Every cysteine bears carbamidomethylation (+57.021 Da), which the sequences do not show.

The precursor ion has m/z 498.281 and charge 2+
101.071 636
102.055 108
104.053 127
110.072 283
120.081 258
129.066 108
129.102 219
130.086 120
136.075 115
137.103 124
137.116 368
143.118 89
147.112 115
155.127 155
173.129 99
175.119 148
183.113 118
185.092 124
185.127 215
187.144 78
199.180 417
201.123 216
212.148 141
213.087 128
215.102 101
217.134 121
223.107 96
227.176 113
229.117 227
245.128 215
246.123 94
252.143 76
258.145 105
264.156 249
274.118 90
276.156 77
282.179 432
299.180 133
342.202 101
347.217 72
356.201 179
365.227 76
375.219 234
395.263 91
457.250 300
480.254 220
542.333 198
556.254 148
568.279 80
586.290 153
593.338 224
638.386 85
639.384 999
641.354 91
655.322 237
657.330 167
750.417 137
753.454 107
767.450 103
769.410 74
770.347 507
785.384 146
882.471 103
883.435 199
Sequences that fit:
* LDQPFIPR[Label:13C(6)15N(4)] | confident
PTMs: a heavy SILAC label on R8
Chemical formula: C40[13C]6H72N8[15N]4O12
Bonds covered: 7 of 7
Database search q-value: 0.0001
Protein: Kinesin-like protein KIF18B (KIF18B, Q86Y91)
Position in protein: 752-759
Taxon: Homo sapiens
Annotation:
* 639.384 = y5+
* 101.071 = imm. Q
* 282.179 = y2+
* 120.081 = imm. F
* 229.117 = b2+
* 201.123 = a2+
* 185.127 = y1+
* 542.333 = y4+
* 750.417 = y6-NH3+
* 767.450 = y6+
* 882.471 = y7+
* 395.263 = y3+

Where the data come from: This sample is of Homo sapiens origin. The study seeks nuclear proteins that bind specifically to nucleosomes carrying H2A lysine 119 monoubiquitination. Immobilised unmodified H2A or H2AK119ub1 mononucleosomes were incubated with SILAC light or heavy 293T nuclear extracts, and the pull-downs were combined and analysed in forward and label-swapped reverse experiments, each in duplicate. Sample conditions: strain: HEK293T; material: nuclear extract pull-down; extract: mononucleosome pull-down, in-gel digest; bait: H2AK119ub1 mononucleosome and unmodified H2A mononucleosome mixed. The sample was digested using trypsin. Instrument: Q Exactive, HCD.